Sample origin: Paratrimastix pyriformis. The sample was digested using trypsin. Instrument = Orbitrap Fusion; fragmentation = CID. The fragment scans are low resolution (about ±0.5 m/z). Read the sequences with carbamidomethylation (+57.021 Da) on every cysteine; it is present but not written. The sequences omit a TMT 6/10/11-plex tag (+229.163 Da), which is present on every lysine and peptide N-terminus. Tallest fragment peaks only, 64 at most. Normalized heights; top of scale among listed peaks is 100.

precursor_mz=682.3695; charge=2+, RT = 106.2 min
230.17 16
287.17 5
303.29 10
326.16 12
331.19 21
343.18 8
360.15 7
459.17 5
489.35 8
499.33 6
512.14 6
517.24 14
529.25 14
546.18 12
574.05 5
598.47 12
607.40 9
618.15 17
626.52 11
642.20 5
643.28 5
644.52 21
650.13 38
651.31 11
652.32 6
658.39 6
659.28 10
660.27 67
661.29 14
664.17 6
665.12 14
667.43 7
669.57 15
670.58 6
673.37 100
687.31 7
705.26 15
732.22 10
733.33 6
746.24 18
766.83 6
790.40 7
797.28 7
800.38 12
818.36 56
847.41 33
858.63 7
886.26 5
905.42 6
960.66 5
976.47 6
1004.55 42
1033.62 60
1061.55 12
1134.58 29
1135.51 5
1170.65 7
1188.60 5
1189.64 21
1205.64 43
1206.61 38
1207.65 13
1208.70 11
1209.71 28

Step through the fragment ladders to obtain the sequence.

The precursor, m/z 682.3695 with charge state 2+, has neutral mass 1362.724 Da.

y ions read from the C-terminal end; the starting point is water plus a proton (19.018):
y(n) 360.15: +341.13 = an unassigned stretch
y(n) 546.18: +186.03 = W
y(n) 659.28: +113.10 = L/I
y(n) 746.24: +86.96 = S
y(n) 847.41: +101.17 = T
y(n) 1033.62: +186.21 = W
From the end of the y ladder to the whole peptide (MH+): 330.11 = T with the terminal +229.16

b-ion series, N-terminus onward, starting at 1.007 (a proton):
b1 331.19: +330.18 = T with the terminal +229.16
b2 517.24: +186.05 = W
b4 705.26: +188.02 = possibly G + M, or S + T (order not shown)
b5 818.36: +113.10 = L/I
b6 1004.55: +186.19 = W
b7 1061.55: +57.00 = G
b8 1189.64: +128.09 = Q
Delta mass, final b ion to full peptide (MH+ minus water): 156.08 = R

This spectrum was matched to TWTSLWGQR, which has a computed mass of 1362.725 Da. Telling L from I takes more than these masses.

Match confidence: 0.99
Identified fragments: y3 = 360.15, y4 = 546.18, y5 = 659.28, y6 = 746.24, y7 = 847.41, y8 = 1033.62, b1 = 331.19, b2 = 517.24, b4 = 705.26, b5 = 818.36, b6 = 1004.55, b7 = 1061.55, b8 = 1189.64, y3-NH3 = 343.18, y4-NH3 = 529.25, b2-H2O = 499.33, b4-H2O = 687.31, b5-H2O = 800.38, a2 = 489.35, a5 = 790.40, a6 = 976.47, a1 or y2 = 303.29, parent-H2O++ = 673.37